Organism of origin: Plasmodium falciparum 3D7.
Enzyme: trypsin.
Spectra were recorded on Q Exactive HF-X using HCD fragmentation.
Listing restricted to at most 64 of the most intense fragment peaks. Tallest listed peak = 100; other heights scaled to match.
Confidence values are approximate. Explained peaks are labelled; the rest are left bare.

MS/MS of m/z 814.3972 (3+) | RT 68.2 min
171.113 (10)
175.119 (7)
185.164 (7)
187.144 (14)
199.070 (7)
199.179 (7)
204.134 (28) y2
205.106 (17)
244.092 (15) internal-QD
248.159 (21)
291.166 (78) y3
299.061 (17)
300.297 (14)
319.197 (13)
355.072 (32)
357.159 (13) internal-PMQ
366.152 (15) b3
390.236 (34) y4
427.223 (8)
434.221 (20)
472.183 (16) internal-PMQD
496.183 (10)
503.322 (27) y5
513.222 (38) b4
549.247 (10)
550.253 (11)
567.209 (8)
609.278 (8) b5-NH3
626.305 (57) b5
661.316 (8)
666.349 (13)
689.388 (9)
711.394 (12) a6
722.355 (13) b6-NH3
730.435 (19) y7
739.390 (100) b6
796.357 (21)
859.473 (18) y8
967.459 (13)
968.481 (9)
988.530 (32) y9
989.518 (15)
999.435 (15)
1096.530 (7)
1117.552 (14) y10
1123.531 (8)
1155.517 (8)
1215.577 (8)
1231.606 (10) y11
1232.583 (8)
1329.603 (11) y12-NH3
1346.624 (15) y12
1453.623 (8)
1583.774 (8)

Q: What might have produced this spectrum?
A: NNHFILPMQDNEEENILVSGK (prob. 99%)